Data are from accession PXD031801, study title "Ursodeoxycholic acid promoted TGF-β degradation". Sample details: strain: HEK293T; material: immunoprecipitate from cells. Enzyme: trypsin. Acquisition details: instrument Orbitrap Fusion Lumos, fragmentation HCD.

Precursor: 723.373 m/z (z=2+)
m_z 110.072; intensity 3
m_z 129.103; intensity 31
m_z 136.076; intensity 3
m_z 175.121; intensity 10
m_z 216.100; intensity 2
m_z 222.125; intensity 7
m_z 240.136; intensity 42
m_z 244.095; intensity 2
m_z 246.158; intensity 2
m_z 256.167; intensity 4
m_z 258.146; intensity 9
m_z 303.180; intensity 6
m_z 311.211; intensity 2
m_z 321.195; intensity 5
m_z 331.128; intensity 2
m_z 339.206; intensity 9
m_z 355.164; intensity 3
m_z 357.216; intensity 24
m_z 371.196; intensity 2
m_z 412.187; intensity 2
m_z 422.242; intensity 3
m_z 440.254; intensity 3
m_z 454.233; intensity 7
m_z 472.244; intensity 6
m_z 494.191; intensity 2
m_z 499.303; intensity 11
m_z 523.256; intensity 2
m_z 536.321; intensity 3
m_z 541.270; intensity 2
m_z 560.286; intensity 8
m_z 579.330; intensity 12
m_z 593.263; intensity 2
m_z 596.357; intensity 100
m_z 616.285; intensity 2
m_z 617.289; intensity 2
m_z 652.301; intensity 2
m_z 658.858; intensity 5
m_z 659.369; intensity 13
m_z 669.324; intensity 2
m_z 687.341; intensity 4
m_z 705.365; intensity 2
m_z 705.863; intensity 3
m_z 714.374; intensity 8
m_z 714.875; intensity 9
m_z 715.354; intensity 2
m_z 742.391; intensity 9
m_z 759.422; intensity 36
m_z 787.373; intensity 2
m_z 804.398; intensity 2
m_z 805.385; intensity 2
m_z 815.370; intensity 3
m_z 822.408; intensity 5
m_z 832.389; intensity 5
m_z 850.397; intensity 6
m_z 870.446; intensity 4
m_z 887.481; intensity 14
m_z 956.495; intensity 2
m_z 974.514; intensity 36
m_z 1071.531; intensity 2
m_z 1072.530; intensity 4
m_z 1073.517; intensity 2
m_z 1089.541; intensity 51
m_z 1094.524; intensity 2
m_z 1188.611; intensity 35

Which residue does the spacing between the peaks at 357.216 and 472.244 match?
Gap: 115.028 | Match: aspartate (D) | Residue mass: 115.027

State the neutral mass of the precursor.
Taking the proton mass 1.00728 off the m/z and then multiplying by 2 gives 1444.731 Da.

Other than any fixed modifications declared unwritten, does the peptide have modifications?
None.

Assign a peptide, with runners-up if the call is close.
- EKVDSQYPPVQR | very high

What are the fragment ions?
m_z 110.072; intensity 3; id ?
m_z 129.103; intensity 31; id ?
m_z 136.076; intensity 3; id imm(Y)
m_z 175.121; intensity 10; id y1
m_z 216.100; intensity 2; id int(SQ)
m_z 222.125; intensity 7; id ?
m_z 240.136; intensity 42; id b2-18
m_z 244.095; intensity 2; id ?
m_z 246.158; intensity 2; id ?
m_z 256.167; intensity 4; id ?
m_z 258.146; intensity 9; id b2
m_z 303.180; intensity 6; id y2
m_z 311.211; intensity 2; id ?
m_z 321.195; intensity 5; id ?
m_z 331.128; intensity 2; id int(DSQ)
m_z 339.206; intensity 9; id b3-18
m_z 355.164; intensity 3; id ?
m_z 357.216; intensity 24; id b3
m_z 371.196; intensity 2; id ?
m_z 412.187; intensity 2; id ?
m_z 422.242; intensity 3; id int(PPVQ)
m_z 440.254; intensity 3; id ?
m_z 454.233; intensity 7; id b4-18
m_z 472.244; intensity 6; id b4
m_z 494.191; intensity 2; id int(DSQY)
m_z 499.303; intensity 11; id y4
m_z 523.256; intensity 2; id ?
m_z 536.321; intensity 3; id ?
m_z 541.270; intensity 2; id b5-18
m_z 560.286; intensity 8; id ?
m_z 579.330; intensity 12; id y5-17
m_z 593.263; intensity 2; id ?
m_z 596.357; intensity 100; id y5
m_z 616.285; intensity 2; id ?
m_z 617.289; intensity 2; id ?
m_z 652.301; intensity 2; id ?
m_z 658.858; intensity 5; id y11^2
m_z 659.369; intensity 13; id ?
m_z 669.324; intensity 2; id b6-18
m_z 687.341; intensity 4; id b6
m_z 705.365; intensity 2; id ?
m_z 705.863; intensity 3; id ?
m_z 714.374; intensity 8; id parent-18^2
m_z 714.875; intensity 9; id parent-18^2+i
m_z 715.354; intensity 2; id ?
m_z 742.391; intensity 9; id y6-17
m_z 759.422; intensity 36; id y6
m_z 787.373; intensity 2; id ?
m_z 804.398; intensity 2; id ?
m_z 805.385; intensity 2; id ?
m_z 815.370; intensity 3; id ?
m_z 822.408; intensity 5; id a7
m_z 832.389; intensity 5; id b7-18
m_z 850.397; intensity 6; id b7
m_z 870.446; intensity 4; id y7-17
m_z 887.481; intensity 14; id y7
m_z 956.495; intensity 2; id y8-18
m_z 974.514; intensity 36; id y8
m_z 1071.531; intensity 2; id y9-18
m_z 1072.530; intensity 4; id ?
m_z 1073.517; intensity 2; id ?
m_z 1089.541; intensity 51; id y9
m_z 1094.524; intensity 2; id ?
m_z 1188.611; intensity 35; id y10